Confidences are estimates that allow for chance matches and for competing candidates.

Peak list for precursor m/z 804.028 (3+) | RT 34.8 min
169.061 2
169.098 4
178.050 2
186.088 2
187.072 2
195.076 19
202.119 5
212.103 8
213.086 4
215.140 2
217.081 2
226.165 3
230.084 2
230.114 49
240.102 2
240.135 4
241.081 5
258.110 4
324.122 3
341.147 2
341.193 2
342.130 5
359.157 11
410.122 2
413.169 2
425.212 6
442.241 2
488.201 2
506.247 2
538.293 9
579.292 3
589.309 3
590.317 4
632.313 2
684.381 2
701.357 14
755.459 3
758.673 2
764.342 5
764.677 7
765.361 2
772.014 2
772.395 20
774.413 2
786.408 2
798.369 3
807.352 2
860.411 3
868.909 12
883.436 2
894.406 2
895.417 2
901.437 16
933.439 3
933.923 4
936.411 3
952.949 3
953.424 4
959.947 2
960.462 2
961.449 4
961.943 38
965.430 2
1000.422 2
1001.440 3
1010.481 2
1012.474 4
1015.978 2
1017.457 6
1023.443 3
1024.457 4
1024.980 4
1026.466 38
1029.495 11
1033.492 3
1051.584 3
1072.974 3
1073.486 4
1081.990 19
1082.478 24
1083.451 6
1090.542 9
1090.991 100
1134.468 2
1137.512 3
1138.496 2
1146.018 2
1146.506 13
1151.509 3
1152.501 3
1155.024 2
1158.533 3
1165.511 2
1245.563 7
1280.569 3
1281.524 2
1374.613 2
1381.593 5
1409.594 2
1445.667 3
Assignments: 425.21 = y3; 538.29 = y4; 701.36 = y5; 772.40 = y6; 901.44 = y7; 1029.50 = y8; 1158.53 = y9; 1245.56 = y10; 1374.61 = y11; 1445.67 = y12; 868.91 = y14 2+; 933.44 = y15 2+; 961.94 = y16 2+; 1026.47 = y17 2+; 1090.99 = y18 2+; 1155.02 = y19 2+; 230.11 = b2; 359.16 = b3; 488.20 = b4; 965.43 = b8; 1165.51 = b10; 1381.59 = b12; 883.44 = y7-H2O; 1012.47 = y8-NH3; 506.25 = y8-H2O 2+; 952.95 = y16-H2O 2+; 953.42 = y16-NH3 2+; 1017.46 = y17-H2O 2+; 1081.99 = y18-H2O 2+; 1082.48 = y18-NH3 2+; 1146.02 = y19-H2O 2+; 1146.51 = y19-NH3 2+; 212.10 = b2-H2O; 213.09 = b2-NH3; 341.15 = b3-H2O; 342.13 = b3-NH3; 202.12 = a2; 1137.51 = a10; 169.06 = internal EG-H2O; 187.07 = internal EG; 217.08 = internal ES; 258.11 = internal QE
Proposed peptide: TQEEGEER[Label:13C(6)]AESEQEAYLR[Label:13C(6)]ED (confidence 99%)
Mods: a heavy SILAC label on R8 and a heavy SILAC label on R18
Calculated mass: 2409.0607 Da
Matched intensity: 72%
Organism: Homo sapiens
Measured neutral mass: 2409.062 Da

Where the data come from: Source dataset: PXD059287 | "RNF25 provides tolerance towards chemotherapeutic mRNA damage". The sample was obtained from Homo sapiens. Experimental condition: strain: HAP1; material: cells; dose: 5 µM; time: 4 hours; extract: diGly (ubiquitin remnant) peptide enrichment. The proteins were cleaved with trypsin. Note that the data were acquired on Q Exactive Plus with HCD fragmentation.